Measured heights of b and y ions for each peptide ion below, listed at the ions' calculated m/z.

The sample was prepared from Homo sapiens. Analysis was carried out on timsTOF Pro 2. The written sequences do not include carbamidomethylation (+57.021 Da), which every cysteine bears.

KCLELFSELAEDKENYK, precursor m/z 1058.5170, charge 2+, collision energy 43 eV
424.219 / 100 [y3], 553.262 / 84 [y4], 644.344 / 81 [b5], 681.357 / 79 [y5], 796.384 / 81 [y6], 878.444 / 36 [b7], 925.426 / 63 [y7], 1007.487 / 55 [b8], 1109.547 / 52 [y9], 1120.571 / 72 [b9]
1238.590 / 64 [y10]

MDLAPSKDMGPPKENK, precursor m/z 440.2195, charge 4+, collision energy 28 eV
518.293 / 86 [y4], 572.295 / 88 [y10^2], 615.346 / 64 [y5], 615.811 / 20 [y11^2], 664.337 / 100 [y12^2], 712.399 / 80 [y6], 769.420 / 72 [y7], 1230.615 / 57 [y11]

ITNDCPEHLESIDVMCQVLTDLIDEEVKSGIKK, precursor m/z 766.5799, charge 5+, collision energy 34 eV
445.313 / 18 [y4], 566.814 / 21 [y10^2], 623.356 / 24 [y11^2], 648.780 / 16 [b11^2], 679.898 / 16 [y12^2], 705.322 / 20 [b12^2], 737.412 / 34 [y13^2], 759.509 / 20 [y7], 762.835 / 34 [b13^2], 787.935 / 100 [y14^2]
812.370 / 30 [b14^2], 830.335 / 13 [b7], 844.477 / 39 [y15^2], 877.890 / 21 [b15^2], 888.551 / 10 [y8], 894.012 / 38 [y16^2], 958.041 / 13 [y17^2], 967.394 / 19 [b8], 1017.594 / 12 [y9], 1021.934 / 33 [b17^2]
1038.056 / 32 [y18^2], 1080.478 / 15 [b9], 1103.577 / 18 [y19^2], 1132.621 / 12 [y10], 1209.521 / 18 [b10], 1296.552 / 8 [b11], 1524.663 / 11 [b13], 1623.732 / 12 [b14]

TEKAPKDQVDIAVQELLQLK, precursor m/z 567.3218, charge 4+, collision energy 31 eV
260.197 / 29 [y2], 359.193 / 25 [b3], 388.255 / 32 [y3], 430.230 / 49 [b4], 436.266 / 29 [y7^2], 485.800 / 26 [y8^2], 499.269 / 38 [b9^2], 501.340 / 100 [y4], 527.282 / 29 [b5], 556.783 / 26 [b10^2]
613.325 / 27 [b11^2], 614.424 / 64 [y5], 635.374 / 37 [y11^2], 648.843 / 66 [b12^2], 698.378 / 22 [b13^2], 743.466 / 26 [y6], 770.404 / 23 [b7], 826.928 / 24 [b15^2], 870.499 / 29 [y15^2], 871.525 / 26 [y7]
883.470 / 24 [b16^2], 898.463 / 25 [b8], 997.531 / 8 [b9], 1041.630 / 23 [y9], 1112.558 / 8 [b10], 1296.679 / 9 [b12]

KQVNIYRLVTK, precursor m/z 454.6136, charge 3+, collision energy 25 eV
257.161 / 44 [b2], 347.229 / 34 [y3], 356.229 / 41 [b3], 446.784 / 40 [y7^2], 451.764 / 80 [b7^2], 460.313 / 22 [y4], 503.806 / 28 [y8^2], 508.306 / 40 [b8^2], 553.340 / 100 [y9^2], 557.840 / 47 [b9^2]
583.356 / 28 [b5], 608.364 / 65 [b10^2], 617.369 / 80 [y10^2], 779.477 / 21 [y6], 892.561 / 25 [y7], 1006.604 / 31 [y8], 1105.673 / 22 [y9]

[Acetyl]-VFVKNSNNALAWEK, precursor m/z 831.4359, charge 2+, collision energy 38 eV
462.235 / 56 [y3], 646.356 / 61 [y5], 717.393 / 26 [y6], 831.436 / 100 [y7], 945.479 / 55 [y8], 1016.516 / 49 [b9], 1200.637 / 64 [b11]

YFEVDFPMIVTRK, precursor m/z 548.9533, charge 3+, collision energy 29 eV
374.231 / 39 [y6^2], 404.262 / 27 [y3], 422.757 / 75 [y7^2], 440.182 / 29 [b3], 496.292 / 30 [y8^2], 503.330 / 74 [y4], 539.250 / 10 [b4], 553.805 / 49 [y9^2], 603.339 / 28 [y10^2], 616.414 / 43 [y5]
654.277 / 61 [b5], 667.860 / 100 [y11^2], 741.395 / 67 [y12^2], 747.455 / 76 [y6], 801.345 / 34 [b6], 844.507 / 80 [y7], 898.398 / 32 [b7], 991.576 / 43 [y8], 1106.603 / 12 [y9], 1205.671 / 15 [y10]

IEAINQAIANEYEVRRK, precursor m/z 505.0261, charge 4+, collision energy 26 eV
303.214 / 26 [y2], 314.171 / 3 [b3], 425.748 / 51 [y6^2], 427.255 / 11 [b4], 490.270 / 29 [y7^2], 541.298 / 26 [b5], 547.291 / 52 [y8^2], 582.810 / 53 [y9^2], 639.352 / 100 [y10^2], 669.357 / 30 [b6]
674.870 / 45 [y11^2], 738.900 / 37 [y12^2], 740.394 / 34 [b7], 857.942 / 28 [b15^2]

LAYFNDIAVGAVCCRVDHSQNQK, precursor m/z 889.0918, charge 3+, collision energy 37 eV
348.192 / 76 [b3], 495.260 / 51 [b4], 556.284 / 21 [y9^2], 609.303 / 18 [b5], 716.314 / 66 [y11^2], 724.330 / 31 [b6], 741.364 / 42 [y6], 801.367 / 22 [y13^2], 829.878 / 59 [y14^2], 837.414 / 37 [b7]
879.412 / 59 [y15^2], 905.442 / 41 [b16^2], 908.451 / 30 [b8], 914.931 / 78 [y16^2], 962.956 / 51 [b17^2], 971.473 / 52 [y17^2], 1007.520 / 47 [b9], 1028.986 / 34 [y18^2], 1031.485 / 36 [b18^2], 1086.008 / 100 [y19^2]
1159.542 / 68 [y20^2], 1234.647 / 34 [b12], 1241.073 / 31 [y21^2], 1260.081 / 38 [b22^2], 1276.592 / 99 [y22^2]

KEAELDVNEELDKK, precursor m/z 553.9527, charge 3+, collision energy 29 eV
258.145 / 14 [b2], 275.208 / 26 [y2], 329.182 / 13 [b3], 381.206 / 24 [y6^2], 390.235 / 35 [y3], 393.206 / 26 [b7^2], 438.227 / 34 [y7^2], 458.225 / 31 [b4], 487.761 / 27 [y8^2], 503.319 / 11 [y4]
545.275 / 28 [y9^2], 571.309 / 19 [b5], 579.270 / 7 [b10^2], 601.817 / 22 [y10^2], 632.361 / 27 [y5], 666.338 / 14 [y11^2], 686.336 / 100 [b6], 693.325 / 20 [b12^2], 701.857 / 41 [y12^2], 757.373 / 23 [b13^2]
761.404 / 45 [y6], 766.378 / 15 [y13^2], 785.404 / 23 [b7], 875.447 / 20 [y7], 899.447 / 25 [b8], 974.515 / 17 [y8], 1028.490 / 10 [b9], 1089.542 / 10 [y9], 1157.532 / 10 [b10], 1202.626 / 16 [y10]
1331.669 / 13 [y11]